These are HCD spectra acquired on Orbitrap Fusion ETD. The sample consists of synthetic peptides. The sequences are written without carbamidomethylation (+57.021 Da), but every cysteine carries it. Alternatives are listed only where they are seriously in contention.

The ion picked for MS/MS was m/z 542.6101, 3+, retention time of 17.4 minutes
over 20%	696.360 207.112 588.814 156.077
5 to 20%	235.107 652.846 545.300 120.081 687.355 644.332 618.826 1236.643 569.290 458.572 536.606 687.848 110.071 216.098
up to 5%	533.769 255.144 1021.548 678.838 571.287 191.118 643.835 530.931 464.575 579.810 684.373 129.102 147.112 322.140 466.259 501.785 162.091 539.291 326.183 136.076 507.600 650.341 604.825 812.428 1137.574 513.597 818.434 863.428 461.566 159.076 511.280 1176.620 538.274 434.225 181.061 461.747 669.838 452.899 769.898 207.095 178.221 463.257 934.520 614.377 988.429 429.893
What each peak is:
110.071,imm(H)
120.081,imm(F)
156.077,y1
159.076,internal SA
207.112,a2
216.098,internal SQ
235.107,b2
255.144,y2
322.140,b3
326.183,y3
464.575,y13+++
466.259,y8++
501.785,y9++
513.597,y14+++
536.606,p-H2O+++
545.300,y10++
579.810,y11-H2O++
588.814,y11++
643.835,y12-H2O++
644.332,y12-NH3++
652.846,y12++
687.355,y13-H2O++
687.848,y13-NH3++
696.360,y13++
769.898,y14++
818.434,y7
1176.620,y11
Peptide matches:
1. SFSQSSALARHQAVH [near certain, 99%]
Modifications: none | Elemental formula: C69H108N24O22 | Bonds covered: 11 of 14 | Termini: one end was not made by the enzyme | Residues the ladder does not order: A9-Q12